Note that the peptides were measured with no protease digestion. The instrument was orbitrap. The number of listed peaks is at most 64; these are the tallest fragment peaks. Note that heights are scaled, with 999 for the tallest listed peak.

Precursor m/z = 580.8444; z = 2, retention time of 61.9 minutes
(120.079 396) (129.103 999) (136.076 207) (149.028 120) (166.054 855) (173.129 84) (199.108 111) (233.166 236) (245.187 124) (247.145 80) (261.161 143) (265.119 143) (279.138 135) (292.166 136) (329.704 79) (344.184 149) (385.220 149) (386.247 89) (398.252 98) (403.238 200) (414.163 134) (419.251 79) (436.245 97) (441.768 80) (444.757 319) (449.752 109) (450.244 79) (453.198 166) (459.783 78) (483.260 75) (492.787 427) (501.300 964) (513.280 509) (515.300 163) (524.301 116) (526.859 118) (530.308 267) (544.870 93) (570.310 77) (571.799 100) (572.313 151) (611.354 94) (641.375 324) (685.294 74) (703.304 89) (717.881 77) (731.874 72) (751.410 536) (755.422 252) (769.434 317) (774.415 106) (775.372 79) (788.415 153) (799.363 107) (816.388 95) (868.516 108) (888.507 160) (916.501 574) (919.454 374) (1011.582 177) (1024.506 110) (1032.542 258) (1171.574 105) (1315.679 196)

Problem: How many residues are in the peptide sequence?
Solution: 9 residues long.

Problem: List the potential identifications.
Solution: RQIDKQFLI [99%]

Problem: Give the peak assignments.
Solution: y2 245.19, b3 398.25, b4 513.28, b5 641.38, b6 769.43, b6²⁺ 385.22, b7 916.50, b8²⁺ 515.30, b7-H2O²⁺ 449.75, b7-NH3²⁺ 450.24, b8-H2O 1011.58, a7 888.51, imm(F) 120.08

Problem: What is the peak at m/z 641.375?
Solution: The peak at m/z 641.375 is assigned to b5, which represents the first 5 residues (RQIDK), charge 1+.

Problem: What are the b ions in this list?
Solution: b3, b4, b5, b6, b7 and b8.